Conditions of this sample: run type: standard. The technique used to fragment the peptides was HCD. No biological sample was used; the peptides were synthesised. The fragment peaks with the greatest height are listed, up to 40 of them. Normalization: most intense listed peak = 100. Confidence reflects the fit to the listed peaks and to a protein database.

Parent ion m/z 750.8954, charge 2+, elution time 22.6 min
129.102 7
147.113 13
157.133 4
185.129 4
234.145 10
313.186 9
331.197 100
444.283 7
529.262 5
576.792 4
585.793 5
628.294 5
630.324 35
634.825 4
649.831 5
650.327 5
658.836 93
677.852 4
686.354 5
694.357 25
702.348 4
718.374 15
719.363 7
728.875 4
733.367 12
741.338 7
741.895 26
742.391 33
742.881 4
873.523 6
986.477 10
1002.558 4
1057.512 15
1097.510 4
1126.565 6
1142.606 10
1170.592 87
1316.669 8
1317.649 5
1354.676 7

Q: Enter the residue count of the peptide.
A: It has 14 residues.

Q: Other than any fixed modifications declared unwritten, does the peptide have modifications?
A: Yes. Mods: carbamidomethylation on C5.

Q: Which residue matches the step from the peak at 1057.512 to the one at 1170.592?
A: The residue matching the gap of 113.080 is leucine or isoleucine (L/I), residue mass 113.084.

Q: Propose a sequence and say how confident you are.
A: LAGPC(+57.02)ETRATLPSK - 99%

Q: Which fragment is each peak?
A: y1 = 147.113 | y2 = 234.145 | y3 = 331.197 | y4 = 444.283 | y8 = 873.523 | y9 = 1002.558 | y11²⁺ = 630.324 | y12 = 1316.669 | y12²⁺ = 658.836 | y13²⁺ = 694.357 | b2 = 185.129 | b10 = 1057.512 | b10²⁺ = 529.262 | b11 = 1170.592 | b11²⁺ = 585.793 | b13 = 1354.676 | b13²⁺ = 677.852 | y1-H2O = 129.102 | y3-H2O = 313.186 | y12-H2O²⁺ = 649.831 | y12-NH3²⁺ = 650.327 | b11-H2O²⁺ = 576.792 | a2 = 157.133 | a11 = 1142.606 | p-H2O²⁺ = 741.895 | p-NH3²⁺ = 742.391

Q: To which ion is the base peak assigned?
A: Ion y3 is the peak at m/z 331.197: the last 3 residues (PSK), charge 1+.

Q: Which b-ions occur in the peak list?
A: b2, b10, b11 and b13.